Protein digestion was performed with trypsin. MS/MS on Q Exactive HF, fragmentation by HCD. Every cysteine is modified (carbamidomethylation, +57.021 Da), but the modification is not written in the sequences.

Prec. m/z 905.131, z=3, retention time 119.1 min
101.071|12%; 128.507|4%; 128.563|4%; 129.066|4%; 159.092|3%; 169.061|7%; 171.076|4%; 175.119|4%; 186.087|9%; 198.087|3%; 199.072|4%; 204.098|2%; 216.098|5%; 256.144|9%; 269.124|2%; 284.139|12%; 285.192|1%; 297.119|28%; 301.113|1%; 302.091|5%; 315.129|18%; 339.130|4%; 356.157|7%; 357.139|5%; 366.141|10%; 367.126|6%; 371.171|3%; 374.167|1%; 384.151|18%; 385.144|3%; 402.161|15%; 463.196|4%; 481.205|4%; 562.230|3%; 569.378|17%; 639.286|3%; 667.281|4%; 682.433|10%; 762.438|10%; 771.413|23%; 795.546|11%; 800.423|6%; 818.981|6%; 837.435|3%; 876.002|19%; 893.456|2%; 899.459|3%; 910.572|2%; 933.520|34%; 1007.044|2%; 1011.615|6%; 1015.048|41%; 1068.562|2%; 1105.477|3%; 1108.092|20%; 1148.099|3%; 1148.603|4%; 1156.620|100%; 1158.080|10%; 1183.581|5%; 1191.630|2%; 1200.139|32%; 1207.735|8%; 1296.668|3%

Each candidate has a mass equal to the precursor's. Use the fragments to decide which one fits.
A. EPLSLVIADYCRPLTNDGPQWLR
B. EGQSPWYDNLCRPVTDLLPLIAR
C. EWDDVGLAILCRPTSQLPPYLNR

B (EGQSPWYDNLCRPVTDLLPLIAR). b and y ions matched in the spectrum: 2 for A, 18 for B and 1 for C.

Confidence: confident, 99%
Fragment annotation:
  101.071 immonium Q
  159.092 immonium W
  169.061 b2-H2O
  175.119 y1
  186.087 GQ internal
  198.087 QS-H2O internal
  216.098 QS internal
  256.144 PW-CO internal
  284.139 PW internal
  285.192 y5 2+
  297.119 b3-H2O
  315.129 b3
  371.171 SPW internal
  374.167 a4
  384.151 b4-H2O
  402.161 b4
  481.205 b5-H2O
  562.230 PWYD internal
  569.378 y5
  667.281 b6-H2O
  682.433 y12 2+
  762.438 y13 2+
  795.546 y7
  800.423 y20 3+
  818.981 y14 2+
  876.002 y15 2+
  899.459 prec-NH3 3+
  910.572 y8
  933.520 y16 2+
  1011.615 y9
  1015.048 y17 2+
  1108.092 y18 2+
  1148.099 y19-NH3 2+
  1148.603 y19-NH3 2+ isotope
  1156.620 y19 2+
  1191.630 y20-NH3 2+
  1200.139 y20 2+
  1207.735 y11